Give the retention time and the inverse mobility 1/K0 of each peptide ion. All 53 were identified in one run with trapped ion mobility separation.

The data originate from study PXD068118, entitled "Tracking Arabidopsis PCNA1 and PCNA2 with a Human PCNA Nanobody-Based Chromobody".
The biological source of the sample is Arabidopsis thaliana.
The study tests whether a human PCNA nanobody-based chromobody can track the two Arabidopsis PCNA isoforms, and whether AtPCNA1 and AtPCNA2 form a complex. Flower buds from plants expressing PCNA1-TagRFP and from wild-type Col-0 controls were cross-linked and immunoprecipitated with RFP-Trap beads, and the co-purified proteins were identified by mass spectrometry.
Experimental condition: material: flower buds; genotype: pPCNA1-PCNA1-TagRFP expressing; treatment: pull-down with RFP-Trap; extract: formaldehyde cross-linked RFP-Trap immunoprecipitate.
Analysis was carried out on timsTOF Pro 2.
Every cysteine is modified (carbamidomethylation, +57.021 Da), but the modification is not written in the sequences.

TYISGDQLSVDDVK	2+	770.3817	37.0	1.021
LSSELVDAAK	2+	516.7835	24.0	0.813
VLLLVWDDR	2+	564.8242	68.2	0.887
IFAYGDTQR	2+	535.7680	22.0	0.856
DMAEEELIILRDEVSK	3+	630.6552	67.3	0.868
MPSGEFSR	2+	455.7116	16.5	0.783
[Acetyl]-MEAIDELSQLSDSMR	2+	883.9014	79.2	1.131
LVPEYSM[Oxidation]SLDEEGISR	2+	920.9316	38.9	1.086
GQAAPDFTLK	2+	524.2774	31.5	0.834
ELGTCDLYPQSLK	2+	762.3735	43.1	1.009
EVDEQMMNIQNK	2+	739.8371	25.7	0.974
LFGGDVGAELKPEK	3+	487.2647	37.6	0.796
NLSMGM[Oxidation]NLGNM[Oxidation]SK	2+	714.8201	22.1	0.960
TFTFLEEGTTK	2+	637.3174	48.0	0.912
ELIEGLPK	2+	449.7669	37.2	0.790
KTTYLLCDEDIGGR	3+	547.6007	33.4	0.795
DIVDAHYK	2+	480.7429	15.9	0.816
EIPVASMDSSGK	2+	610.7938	24.2	0.887
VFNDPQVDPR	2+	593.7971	22.0	0.909
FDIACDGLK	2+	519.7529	36.0	0.840
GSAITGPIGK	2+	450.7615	20.1	0.789
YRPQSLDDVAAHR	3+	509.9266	16.9	0.798
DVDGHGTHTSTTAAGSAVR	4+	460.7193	11.7	0.773
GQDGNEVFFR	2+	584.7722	32.1	0.868
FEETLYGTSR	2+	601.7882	25.4	0.887
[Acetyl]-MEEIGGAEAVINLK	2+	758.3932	70.7	1.095
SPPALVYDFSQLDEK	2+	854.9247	65.0	1.076
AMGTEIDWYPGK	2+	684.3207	47.3	0.959
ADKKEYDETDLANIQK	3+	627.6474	20.1	0.838
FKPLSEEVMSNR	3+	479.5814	30.1	0.767
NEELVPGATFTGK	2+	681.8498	38.8	0.941
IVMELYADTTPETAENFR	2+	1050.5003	58.0	1.156
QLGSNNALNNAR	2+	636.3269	15.2	0.892
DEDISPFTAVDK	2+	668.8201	43.6	0.926
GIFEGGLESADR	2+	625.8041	37.5	0.906
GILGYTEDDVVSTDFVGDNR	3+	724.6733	62.8	0.962
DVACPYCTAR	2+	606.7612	15.8	0.858
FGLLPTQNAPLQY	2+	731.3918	72.1	0.990
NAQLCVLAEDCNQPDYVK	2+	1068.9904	43.0	1.170
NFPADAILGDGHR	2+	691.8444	43.0	0.989
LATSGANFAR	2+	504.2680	17.7	0.821
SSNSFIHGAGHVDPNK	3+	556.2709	15.1	0.778
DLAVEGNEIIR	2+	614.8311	41.2	0.898
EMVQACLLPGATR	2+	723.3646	44.5	0.971
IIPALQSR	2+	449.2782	27.8	0.801
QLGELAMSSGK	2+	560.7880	26.3	0.857
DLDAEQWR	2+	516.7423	26.2	0.836
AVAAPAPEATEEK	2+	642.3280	14.9	0.898
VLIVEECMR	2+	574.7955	37.3	0.897
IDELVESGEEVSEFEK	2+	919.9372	47.3	1.090
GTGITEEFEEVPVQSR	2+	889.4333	46.0	1.054
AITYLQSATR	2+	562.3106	26.1	0.851
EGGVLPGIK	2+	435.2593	32.1	0.772